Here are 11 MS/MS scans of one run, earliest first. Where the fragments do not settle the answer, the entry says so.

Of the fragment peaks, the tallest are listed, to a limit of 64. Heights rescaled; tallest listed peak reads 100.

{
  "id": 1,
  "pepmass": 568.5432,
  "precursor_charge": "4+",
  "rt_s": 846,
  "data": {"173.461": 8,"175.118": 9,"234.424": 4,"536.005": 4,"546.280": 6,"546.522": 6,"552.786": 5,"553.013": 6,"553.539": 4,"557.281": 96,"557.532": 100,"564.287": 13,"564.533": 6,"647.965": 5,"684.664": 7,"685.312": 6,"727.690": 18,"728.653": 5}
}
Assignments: no ion series assigned
Best hit: unassigned

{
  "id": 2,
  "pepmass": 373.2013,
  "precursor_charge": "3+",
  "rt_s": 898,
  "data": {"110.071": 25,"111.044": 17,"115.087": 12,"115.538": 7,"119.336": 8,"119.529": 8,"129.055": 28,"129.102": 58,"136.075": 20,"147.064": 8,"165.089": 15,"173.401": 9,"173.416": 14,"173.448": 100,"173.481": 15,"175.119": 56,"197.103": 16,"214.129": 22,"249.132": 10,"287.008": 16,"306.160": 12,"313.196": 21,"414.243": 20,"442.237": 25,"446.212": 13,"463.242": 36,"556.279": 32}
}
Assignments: 175.12 is y1 +R | 463.24 is y3 +C(+57.02)K | 214.13 is b2 +GR | 313.20 is b3 +V | 442.24 is b4 +E | 556.28 is b5 +N | 446.21 is y3-NH3 | 197.10 is b2-NH3 | 414.24 is a4
Best hit: GRVENVC(+57.02)KR (confidence 95%)
Mods: carbamidomethylation on C7; Elemental formula: C44H80N18O14S; Mass error: -0.1 ppm

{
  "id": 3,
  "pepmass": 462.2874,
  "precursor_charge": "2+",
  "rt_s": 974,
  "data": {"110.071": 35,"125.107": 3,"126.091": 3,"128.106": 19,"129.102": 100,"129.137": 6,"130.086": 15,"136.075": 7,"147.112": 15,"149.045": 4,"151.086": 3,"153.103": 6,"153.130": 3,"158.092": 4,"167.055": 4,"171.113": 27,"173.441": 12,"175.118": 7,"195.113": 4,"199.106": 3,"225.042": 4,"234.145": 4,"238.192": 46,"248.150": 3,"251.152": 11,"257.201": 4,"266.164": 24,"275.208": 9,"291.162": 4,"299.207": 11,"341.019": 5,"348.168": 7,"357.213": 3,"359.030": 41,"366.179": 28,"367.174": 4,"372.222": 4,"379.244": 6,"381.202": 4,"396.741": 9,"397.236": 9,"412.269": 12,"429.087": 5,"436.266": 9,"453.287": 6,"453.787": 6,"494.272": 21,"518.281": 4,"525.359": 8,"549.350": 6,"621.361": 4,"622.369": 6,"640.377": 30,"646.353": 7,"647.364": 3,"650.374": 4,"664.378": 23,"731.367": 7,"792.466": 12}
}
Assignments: no ion series assigned
Best hit: unidentified

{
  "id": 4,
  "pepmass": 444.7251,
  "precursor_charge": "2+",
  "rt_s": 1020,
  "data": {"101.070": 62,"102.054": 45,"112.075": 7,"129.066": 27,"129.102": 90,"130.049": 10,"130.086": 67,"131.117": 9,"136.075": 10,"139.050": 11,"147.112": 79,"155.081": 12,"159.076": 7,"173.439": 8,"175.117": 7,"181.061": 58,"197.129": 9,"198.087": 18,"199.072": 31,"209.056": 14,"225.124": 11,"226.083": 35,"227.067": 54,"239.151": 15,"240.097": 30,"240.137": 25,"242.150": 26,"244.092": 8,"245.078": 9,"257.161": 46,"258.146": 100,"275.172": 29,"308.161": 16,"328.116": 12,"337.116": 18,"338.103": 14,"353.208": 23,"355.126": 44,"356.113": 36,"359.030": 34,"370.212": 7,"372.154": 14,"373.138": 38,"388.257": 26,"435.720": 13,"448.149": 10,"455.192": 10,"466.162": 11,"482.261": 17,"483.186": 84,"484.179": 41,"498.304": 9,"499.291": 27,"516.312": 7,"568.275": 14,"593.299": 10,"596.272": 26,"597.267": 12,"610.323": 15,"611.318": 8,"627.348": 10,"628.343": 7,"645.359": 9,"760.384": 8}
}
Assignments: 147.11 is y1 +K | 275.17 is y2 +Q | 388.26 is y3 +L | 516.31 is y4 +Q | 645.36 is y5 +E | 760.38 is y6 +D | 244.09 is b2 +QD | 373.14 is b3 +E | 129.10 is y1-H2O | 130.09 is y1-NH3 | 257.16 is y2-H2O | 258.15 is y2-NH3 | 498.30 is y4-H2O | 499.29 is y4-NH3 | 627.35 is y5-H2O | 226.08 is b2-H2O | 227.07 is b2-NH3 | 355.13 is b3-H2O | 356.11 is b3-NH3 | 483.19 is b4-H2O | 596.27 is b5-H2O | 101.07 is a1 | 435.72 is precursor-H2O(2+) | 242.15 is internal QL | 245.08 is internal DE | 370.21 is internal QLQ | 102.05 is Imm-E
Best hit: QDEQLQK (confidence 99%)
Mods: none; Elemental formula: C36H61N11O15; Mass error: +0.9 ppm

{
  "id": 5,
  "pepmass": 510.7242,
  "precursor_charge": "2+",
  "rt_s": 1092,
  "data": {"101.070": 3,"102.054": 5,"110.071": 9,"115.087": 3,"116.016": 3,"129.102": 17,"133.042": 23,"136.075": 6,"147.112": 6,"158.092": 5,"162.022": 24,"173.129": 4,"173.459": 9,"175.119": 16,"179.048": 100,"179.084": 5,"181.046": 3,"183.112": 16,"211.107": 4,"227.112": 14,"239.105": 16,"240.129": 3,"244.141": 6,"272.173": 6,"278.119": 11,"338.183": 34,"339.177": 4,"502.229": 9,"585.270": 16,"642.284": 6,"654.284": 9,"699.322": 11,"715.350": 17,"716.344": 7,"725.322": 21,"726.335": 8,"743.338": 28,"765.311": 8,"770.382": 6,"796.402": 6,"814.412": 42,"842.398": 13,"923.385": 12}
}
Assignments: no ion series assigned
Best hit: unidentified

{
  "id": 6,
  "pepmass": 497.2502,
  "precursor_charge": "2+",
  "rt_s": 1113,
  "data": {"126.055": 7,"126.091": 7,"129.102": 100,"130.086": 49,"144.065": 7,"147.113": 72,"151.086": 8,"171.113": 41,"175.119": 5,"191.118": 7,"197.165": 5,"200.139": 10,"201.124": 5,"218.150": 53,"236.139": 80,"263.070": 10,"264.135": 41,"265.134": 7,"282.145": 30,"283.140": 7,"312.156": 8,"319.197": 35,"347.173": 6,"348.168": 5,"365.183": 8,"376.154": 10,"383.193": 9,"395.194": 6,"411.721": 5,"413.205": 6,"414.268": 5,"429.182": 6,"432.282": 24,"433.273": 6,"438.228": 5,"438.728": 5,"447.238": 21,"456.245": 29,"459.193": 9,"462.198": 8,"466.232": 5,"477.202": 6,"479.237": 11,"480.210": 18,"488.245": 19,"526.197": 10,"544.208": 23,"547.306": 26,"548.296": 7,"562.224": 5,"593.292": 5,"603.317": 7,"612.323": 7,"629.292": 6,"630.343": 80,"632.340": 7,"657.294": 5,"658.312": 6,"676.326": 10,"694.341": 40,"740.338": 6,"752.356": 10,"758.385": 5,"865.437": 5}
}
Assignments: 147.11 is y1 +K | 218.15 is y2 +A | 319.20 is y3 +T | 432.28 is y4 +L | 547.31 is y5 +D | 694.34 is y6 +M(+15.99) | 411.72 is y7(2+) +K | 562.22 is b4 | 129.10 is y1-H2O | 130.09 is y1-NH3 | 200.14 is y2-H2O | 201.12 is y2-NH3 | 414.27 is y4-H2O | 630.34 is y6-CH4SO | 676.33 is y6-H2O | 282.15 is b2-H2O | 383.19 is b3-CH4SO | 429.18 is b3-H2O | 544.21 is b4-H2O | 657.29 is b5-H2O | 144.07 is a1 | 488.25 is precursor-H2O(2+) | 376.15 is internal M(+15.99)DL | 477.20 is internal M(+15.99)DLT
Best hit: (+42.01)-EKM(+15.99)DLTAK (confidence 85%) or EK(+42.01)M(+15.99)DLTAK (confidence 10%)
Positional isomers that this scan does not fully resolve.
Mods: acetylation on the N-terminus and oxidation on M3; Elemental formula: C41H72N10O16S; Mass error: +1.0 ppm

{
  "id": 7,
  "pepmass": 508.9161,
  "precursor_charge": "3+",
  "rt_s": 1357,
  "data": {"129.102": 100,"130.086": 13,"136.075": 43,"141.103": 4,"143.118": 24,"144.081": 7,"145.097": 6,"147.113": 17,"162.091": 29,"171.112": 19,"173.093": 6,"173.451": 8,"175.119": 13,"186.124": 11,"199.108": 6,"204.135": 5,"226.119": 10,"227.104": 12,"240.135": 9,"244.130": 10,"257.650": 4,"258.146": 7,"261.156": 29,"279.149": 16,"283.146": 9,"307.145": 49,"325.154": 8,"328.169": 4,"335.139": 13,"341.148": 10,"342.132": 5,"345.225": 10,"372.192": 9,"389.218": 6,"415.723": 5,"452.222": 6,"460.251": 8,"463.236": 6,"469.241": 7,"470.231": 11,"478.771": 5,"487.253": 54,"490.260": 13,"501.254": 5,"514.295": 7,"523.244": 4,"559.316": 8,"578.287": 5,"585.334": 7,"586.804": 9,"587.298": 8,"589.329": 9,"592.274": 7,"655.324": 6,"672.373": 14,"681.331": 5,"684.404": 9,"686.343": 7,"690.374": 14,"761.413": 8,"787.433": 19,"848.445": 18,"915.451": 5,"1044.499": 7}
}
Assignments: 147.11 is y1 +K | 261.16 is y2 +N | 487.25 is y4 +PE | 244.13 is y4(2+) | 672.37 is y6 +GK | 915.45 is y8 +NE | 1044.50 is y9 +E | 586.80 is y10(2+) +K | 129.10 is y1-H2O | 130.09 is y1-NH3 | 372.19 is y3-H2O | 469.24 is y4-H2O | 470.23 is y4-NH3 | 328.17 is y6-NH3(2+) | 578.29 is y10-NH3(2+) | 335.14 is b2-H2O | 463.24 is b3-H2O | 592.27 is b4-H2O | 162.09 is a1 | 325.15 is a2 | 341.15 is internal PEN | 136.08 is Imm-Y
Best hit: (+42.01)-FYKENEGKPENK (confidence 85%) or FYK(+42.01)ENEGKPENK (confidence 10%)
Positional isomers that this scan does not fully resolve.
Mods: acetylation on the N-terminus; Elemental formula: C68H101N17O23; Mass error: +0.6 ppm

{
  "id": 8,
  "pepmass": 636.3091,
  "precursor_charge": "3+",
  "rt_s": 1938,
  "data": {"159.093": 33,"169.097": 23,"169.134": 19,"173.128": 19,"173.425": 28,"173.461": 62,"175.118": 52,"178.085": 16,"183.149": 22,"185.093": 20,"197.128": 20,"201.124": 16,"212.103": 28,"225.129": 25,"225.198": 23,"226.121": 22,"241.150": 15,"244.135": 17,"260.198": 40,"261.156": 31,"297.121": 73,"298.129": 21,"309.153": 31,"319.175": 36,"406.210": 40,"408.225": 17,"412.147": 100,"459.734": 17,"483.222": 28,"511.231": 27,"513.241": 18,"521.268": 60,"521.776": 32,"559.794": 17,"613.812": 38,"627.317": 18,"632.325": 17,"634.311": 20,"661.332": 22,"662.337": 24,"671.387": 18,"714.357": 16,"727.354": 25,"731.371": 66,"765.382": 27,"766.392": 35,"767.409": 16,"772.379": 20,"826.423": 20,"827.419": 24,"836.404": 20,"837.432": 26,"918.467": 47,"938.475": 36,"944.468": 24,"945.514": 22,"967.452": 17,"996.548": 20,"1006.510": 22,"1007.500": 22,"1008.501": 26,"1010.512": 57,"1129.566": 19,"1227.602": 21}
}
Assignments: no ion series assigned
Best hit: unidentified

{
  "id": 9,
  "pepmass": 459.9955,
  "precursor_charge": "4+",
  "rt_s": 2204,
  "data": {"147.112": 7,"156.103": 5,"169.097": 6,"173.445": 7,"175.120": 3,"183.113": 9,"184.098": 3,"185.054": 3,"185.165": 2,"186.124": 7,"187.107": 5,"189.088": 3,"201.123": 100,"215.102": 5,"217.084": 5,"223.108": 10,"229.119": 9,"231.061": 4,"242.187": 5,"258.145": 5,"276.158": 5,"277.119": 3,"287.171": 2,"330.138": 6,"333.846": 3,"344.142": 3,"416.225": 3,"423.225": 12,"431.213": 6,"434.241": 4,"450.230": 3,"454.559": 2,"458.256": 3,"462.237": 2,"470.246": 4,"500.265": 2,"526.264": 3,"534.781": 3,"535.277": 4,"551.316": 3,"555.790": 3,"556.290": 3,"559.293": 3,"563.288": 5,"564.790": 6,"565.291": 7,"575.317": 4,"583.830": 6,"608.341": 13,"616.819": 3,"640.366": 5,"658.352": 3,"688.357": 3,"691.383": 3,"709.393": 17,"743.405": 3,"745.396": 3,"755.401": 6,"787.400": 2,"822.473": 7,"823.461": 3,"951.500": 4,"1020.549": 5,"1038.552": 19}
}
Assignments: 147.11 is y1 +K | 276.16 is y2 +E | 423.23 is y3 +F | 551.32 is y4 +K | 608.34 is y5 +G | 709.39 is y6 +T | 822.47 is y7 +L | 951.50 is y8 +E | 1038.55 is y9 +S | 583.83 is y10(2+) +K | 640.37 is y11(2+) +L | 755.40 is y13(2+) +DD | 229.12 is b2 +DL | 564.79 is b10(2+) | 258.15 is y2-H2O | 691.38 is y6-H2O | 1020.55 is y9-H2O | 575.32 is y10-NH3(2+) | 555.79 is b10-H2O(2+) | 556.29 is b10-NH3(2+) | 201.12 is a2 | 186.12 is internal GK | 187.11 is internal VD-CO | 189.09 is internal SE-CO | 215.10 is internal VD | 217.08 is internal SE | 231.06 is internal DD | 242.19 is internal LK | 277.12 is internal FE | 287.17 is internal TGK | 431.21 is internal SELT | 434.24 is internal TGKF | 462.24 is internal GKFE | 565.29 is b10(2+) isotope
Best hit: DLVDDLKSELTGKFEK (confidence 99%)
Mods: none; Elemental formula: C81H133N19O29; Mass error: +0.7 ppm

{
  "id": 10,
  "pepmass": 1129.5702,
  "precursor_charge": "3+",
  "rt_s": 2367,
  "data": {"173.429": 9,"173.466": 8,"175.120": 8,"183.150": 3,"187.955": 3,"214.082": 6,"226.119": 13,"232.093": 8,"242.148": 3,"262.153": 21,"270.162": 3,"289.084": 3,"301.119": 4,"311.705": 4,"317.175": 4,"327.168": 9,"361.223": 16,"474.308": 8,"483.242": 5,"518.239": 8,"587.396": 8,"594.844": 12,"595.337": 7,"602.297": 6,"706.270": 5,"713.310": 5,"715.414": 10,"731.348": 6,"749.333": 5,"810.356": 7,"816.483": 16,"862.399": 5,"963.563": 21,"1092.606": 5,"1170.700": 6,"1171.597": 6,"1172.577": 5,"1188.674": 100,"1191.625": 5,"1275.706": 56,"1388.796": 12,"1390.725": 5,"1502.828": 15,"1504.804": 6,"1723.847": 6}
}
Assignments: 175.12 is y1 +R | 262.15 is y2 +S | 361.22 is y3 +V | 474.31 is y4 +L | 587.40 is y5 +L | 816.48 is y7 +TQ | 963.56 is y8 +F | 1188.67 is y10 +PQ | 594.84 is y10(2+) | 1275.71 is y11 +S | 1388.80 is y12 +L | 1502.83 is y13 +N | 232.09 is b3 +SGS | 749.33 is b8 | 862.40 is b9 +L | 214.08 is b3-H2O | 327.17 is b4-H2O | 226.12 is internal PQ | 242.15 is internal LQ | 602.30 is internal PQFTQ
Best hit: SGSISSTELQQALSQM(+15.99)GYNLSPQFTQLLVSR (confidence 90%)
Mods: oxidation on M16; Elemental formula: C145H236N40O51S; Mass error: +1.9 ppm

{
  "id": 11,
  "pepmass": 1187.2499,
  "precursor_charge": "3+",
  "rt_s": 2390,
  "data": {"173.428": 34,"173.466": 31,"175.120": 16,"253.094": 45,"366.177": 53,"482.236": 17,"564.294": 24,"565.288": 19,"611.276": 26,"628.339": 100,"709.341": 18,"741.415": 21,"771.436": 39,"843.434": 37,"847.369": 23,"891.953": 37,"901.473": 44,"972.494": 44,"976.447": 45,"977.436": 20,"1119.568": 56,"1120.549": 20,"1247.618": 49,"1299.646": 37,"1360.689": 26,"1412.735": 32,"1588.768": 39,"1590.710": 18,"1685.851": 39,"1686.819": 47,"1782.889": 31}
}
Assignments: no ion series assigned
Best hit: no peptide assigned

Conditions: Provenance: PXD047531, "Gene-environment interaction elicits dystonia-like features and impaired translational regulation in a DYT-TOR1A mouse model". The biological material was derived from Mus musculus. The sample: material: cerebral cortex; treatment: naive (no nerve injury); fraction: 5. Proteins were digested with trypsin. The instrument in this experiment was Orbitrap Fusion; ions were fragmented by HCD.